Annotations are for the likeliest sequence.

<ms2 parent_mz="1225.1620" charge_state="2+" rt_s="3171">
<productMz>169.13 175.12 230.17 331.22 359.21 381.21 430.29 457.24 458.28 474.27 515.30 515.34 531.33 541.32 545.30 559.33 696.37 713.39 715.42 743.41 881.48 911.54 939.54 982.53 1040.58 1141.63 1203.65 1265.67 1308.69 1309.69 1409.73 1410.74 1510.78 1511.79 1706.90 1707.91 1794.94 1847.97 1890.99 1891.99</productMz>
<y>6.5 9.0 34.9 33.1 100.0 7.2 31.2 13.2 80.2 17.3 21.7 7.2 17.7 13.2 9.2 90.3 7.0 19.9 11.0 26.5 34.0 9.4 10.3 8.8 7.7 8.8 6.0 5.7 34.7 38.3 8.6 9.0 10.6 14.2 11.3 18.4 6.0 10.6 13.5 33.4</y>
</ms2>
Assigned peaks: y1 +R 175.12 | y4 +PTT 474.27 | y5 +A 545.30 | y7 +PA 713.39 | y9 +PA 881.48 | y10 +T 982.53 | y13 +PTQ 1308.69 | y14 +T 1409.73 | y15 +T 1510.78 | y17 +PV 1706.90 | y19 +PS 1890.99 | b1 +[TMT6plex]-E 359.21 | b2 +V 458.28 | b3 +T 559.33 | b5 +PS 743.41 | b7 +PV 939.54 | b8 +T 1040.58 | b9 +T 1141.63 | y4-NH3 457.24 | y7-NH3 696.37 | b3-H2O 541.32 | a1 331.22 | a2 430.29 | a3 531.33 | a5 715.42 | a7 911.54 | internal PSPV 381.21 | whole tag 230.17 | y13 iso1 1309.69 | y14 iso1 1410.74 | y15 iso1 1511.79 | y17 iso1 1707.91
Peptide: [TMT6plex]-EVTPSPVTTPTQTPAPAAPTTR
How sure: 0.99
Error: +1.3 ppm
Species: Drosophila melanogaster
Precursor neutral mass: 2448.309 Da
Residues the ladder does not order: P4-S5, P6-V7, P10-Q12, P14-A15, P16-A17, P19-T21

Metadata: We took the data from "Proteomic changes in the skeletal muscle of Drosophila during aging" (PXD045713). Species of origin: Drosophila melanogaster. Enzyme used for proteolysis: trypsin. Instrument used: Orbitrap Fusion. Fragmentation used: HCD.